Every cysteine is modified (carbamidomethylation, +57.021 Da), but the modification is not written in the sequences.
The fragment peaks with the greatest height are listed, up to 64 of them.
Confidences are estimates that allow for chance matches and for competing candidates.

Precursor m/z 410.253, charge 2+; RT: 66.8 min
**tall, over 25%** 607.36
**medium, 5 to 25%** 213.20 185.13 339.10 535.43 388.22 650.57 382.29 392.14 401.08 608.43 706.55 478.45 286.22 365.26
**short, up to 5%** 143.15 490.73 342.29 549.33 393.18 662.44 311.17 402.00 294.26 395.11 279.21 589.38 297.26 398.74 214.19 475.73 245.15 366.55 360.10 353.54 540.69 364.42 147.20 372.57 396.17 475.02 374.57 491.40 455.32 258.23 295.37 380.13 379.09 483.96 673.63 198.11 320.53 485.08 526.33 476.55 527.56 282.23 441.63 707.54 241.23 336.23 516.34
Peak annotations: 294.26 (y2+ +FK) | 365.26 (y3+ +A) | 478.45 (y4+ +I) | 607.36 (y5+ +E) | 706.55 (y6+ +V) | 213.20 (b2+ +LV) | 342.29 (b3+ +E) | 589.38 (y5-H2O+) | 185.13 (a2+) | 608.43 (y5+ M+1) | 707.54 (y6+ M+1)
Candidates, best first: {"LVEIAFK": "confident, 99%"}
PTMs: none; Elemental formula: C40H66N8O10; Calculated mass: 818.4902 Da; Bonds covered: 5 of 6; Protein: ABC transporter permease protein (NWMN_0781, A0A0H3KF97); Residues: 121-127; Organism: Staphylococcus aureus; Measured neutral mass: 818.491 Da; Order not fixed by the main ion series: F6-K7

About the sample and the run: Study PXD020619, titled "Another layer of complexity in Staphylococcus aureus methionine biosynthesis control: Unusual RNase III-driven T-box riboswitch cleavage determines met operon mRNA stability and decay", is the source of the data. Species of origin: Staphylococcus aureus subsp. aureus str. Newman. Protein digestion was performed with trypsin. Fragmentation: CID. Low-resolution MS/MS; allow 0.5 m/z on fragment masses.